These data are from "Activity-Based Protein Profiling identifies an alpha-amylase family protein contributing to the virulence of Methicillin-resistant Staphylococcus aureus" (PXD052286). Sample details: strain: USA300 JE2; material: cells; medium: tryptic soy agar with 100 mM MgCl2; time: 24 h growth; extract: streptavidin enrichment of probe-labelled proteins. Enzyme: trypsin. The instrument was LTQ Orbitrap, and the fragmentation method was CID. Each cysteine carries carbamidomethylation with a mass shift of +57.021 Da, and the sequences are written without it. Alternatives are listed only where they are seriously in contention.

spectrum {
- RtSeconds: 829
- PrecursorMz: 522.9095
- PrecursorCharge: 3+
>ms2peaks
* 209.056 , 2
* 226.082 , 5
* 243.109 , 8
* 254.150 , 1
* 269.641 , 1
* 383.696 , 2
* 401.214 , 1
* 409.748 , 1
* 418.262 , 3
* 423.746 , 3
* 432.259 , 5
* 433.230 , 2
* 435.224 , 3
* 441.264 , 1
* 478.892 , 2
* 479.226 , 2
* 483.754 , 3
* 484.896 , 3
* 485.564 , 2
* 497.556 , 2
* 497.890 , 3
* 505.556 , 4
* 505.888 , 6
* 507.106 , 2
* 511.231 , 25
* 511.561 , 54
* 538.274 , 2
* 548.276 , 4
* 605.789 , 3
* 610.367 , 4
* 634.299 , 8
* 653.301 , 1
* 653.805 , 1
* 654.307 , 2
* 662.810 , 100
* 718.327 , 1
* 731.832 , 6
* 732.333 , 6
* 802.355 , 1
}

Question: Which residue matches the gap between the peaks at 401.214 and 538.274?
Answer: The gap is 137.060, which matches histidine (H), residue mass 137.059.

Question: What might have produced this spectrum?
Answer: NQGGDETVIDHPER, 99%

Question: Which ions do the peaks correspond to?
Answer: 226.08 (b2-NH3), 243.11 (b2), 269.64 (y4++), 383.70 (y6++), 401.21 (y3), 433.23 (y7++), 483.75 (y8++), 484.90 (y13+++), 538.27 (y4), 548.28 (y9++), 605.79 (y10++), 634.30 (y11++), 653.30 (y5), 653.81 (y12-H2O++), 654.31 (y12-H2O++ isotope), 662.81 (y12++), 718.33 (y13-NH3++)